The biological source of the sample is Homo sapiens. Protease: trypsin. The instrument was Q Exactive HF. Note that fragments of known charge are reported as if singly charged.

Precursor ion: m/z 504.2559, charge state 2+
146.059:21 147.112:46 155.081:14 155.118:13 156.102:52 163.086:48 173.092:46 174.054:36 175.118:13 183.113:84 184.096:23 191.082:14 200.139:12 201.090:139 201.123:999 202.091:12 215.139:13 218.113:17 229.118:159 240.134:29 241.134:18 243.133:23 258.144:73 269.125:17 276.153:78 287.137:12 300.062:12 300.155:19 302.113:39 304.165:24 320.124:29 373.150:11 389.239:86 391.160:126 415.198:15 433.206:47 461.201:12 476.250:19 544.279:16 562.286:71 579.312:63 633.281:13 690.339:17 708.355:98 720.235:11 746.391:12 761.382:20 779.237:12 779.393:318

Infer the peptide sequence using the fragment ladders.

The 2+ precursor ion, m/z 504.2559, has neutral mass 1006.497 Da.

Take water plus a proton (19.018) as the start and read the y series from the C-terminus:
y1 147.112: +128.094 = K
y2 276.153: +129.041 = E
y3 389.239: +113.086 = L/I
y4 579.312: +190.073 = W(+3.99)
y5 708.355: +129.043 = E
y6 779.393: +71.038 = A
MH+ minus the last y ion: 228.11 = maybe D + L/I, or E + V, or M + P; order not shown

b series from the N-terminal end, starting value H+ (1.007):
b2 229.118: +228.111 = maybe D + L/I, or E + V, or M + P; order not shown
b3 300.155: +71.037 = A

What the steps support is (228.111 Da)AEW[Trp->Kynurenin]LEK; they leave the rest open. Each L may be isoleucine.

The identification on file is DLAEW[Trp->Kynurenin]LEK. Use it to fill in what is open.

DL accounts for the 228.111 gap (calc. 228.111).
Calculated mass 1006.497 Da; observed 1006.497 Da.

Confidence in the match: 90%
Peak assignments: y1+ 147.112; a2+ 201.123; internal LE-CO 215.139; b2+ 229.118; internal LE 243.133; y2-H2O+ 258.144; y2+ 276.153; b3+ 300.155; internal EW[Trp->Kynurenin]-H2O 302.113; internal W[Trp->Kynurenin]L 304.165; internal EW[Trp->Kynurenin] 320.124; internal AEW[Trp->Kynurenin]-H2O 373.150; y3+ 389.239; internal AEW[Trp->Kynurenin] 391.160; internal EW[Trp->Kynurenin]L-H2O 415.198; internal EW[Trp->Kynurenin]L 433.206; y4-NH3+ 562.286; y4+ 579.312; y5-H2O+ 690.339; y5+ 708.355; y6-H2O+ 761.382; y6+ 779.393